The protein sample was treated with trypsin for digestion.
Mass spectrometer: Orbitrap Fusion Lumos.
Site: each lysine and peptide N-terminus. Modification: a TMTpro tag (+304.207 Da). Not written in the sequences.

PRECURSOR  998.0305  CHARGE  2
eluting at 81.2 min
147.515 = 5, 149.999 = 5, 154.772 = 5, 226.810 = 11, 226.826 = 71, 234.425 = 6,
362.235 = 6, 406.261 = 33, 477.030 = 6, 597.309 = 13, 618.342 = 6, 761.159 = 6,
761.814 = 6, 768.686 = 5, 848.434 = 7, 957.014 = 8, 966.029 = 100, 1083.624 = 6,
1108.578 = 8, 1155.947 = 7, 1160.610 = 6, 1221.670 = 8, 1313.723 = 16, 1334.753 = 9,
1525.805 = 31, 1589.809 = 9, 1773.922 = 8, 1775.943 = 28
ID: TPDTELFLLPGM(+15.99)ANR
Estimated probability: 90%
Mass error: -0.2 ppm
Intensity explained: 57%
Backbone bonds with an ion: 6 of 14
Observed mass: 1994.046 Da
Residues the ladder does not order: P2-D3, T4-E5, L6-F7, P10-R15
Matched peaks:
  966.029 p-CH4SO++
  406.261 b1+
  1525.805 y14-CH4SO+
  1313.723 y12-CH4SO+
  597.309 y6-CH4SO+
  1334.753 b9+
  1589.809 y14+
  1108.578 b7+
  1221.670 b8+
  848.434 b5+
  618.342 b3+
  1083.624 y10-CH4SO+